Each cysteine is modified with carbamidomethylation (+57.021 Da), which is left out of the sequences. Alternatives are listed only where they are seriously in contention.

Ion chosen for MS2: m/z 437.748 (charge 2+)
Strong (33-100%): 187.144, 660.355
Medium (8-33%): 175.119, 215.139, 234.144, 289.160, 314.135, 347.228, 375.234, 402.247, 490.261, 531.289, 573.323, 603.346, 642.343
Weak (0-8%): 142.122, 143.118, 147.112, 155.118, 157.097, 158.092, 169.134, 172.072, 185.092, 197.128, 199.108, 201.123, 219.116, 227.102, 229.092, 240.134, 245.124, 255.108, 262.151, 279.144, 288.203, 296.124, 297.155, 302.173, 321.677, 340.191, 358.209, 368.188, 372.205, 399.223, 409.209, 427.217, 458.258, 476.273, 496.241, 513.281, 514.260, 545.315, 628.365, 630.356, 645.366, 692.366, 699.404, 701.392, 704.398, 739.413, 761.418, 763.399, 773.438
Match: TLSPELSK
Reliability: 0.99
Other possibilities: none close
Modifications: none; Elemental formula: C38H67N9O14; Share of listed intensity explained: 57%; Backbone bonds with an ion: 7 of 7; Measured neutral mass: 873.481 Da; Residues whose order the peaks leave open: none
Assigned peaks: 147.11 is y1, 157.10 is internal SP-CO, 185.09 is internal SP, 187.14 is a2, 197.13 is b2-H2O, 199.11 is internal PE-CO, 201.12 is internal LS, 215.14 is b2, 227.10 is internal PE, 234.14 is y2, 296.12 is internal SPE-H2O, 302.17 is b3, 314.14 is internal SPE, 321.68 is y6-H2O++, 347.23 is y3, 399.22 is b4, 427.22 is internal LSPE, 458.26 is y4-H2O, 476.27 is y4, 573.32 is y5, 642.34 is y6-H2O, 660.36 is y6, 773.44 is y7

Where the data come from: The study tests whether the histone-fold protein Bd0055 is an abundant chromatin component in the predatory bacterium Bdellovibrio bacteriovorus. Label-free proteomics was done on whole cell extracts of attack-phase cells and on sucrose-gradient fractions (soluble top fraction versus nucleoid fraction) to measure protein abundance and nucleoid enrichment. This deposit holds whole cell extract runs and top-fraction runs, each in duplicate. Sample details: organism: Bdellovibrio bacteriovorus; material: cells; extract: whole cell extract; method: Q Exactive, HCD, 120 min gradient. enzyme=trypsin. MS/MS fragmentation: HCD.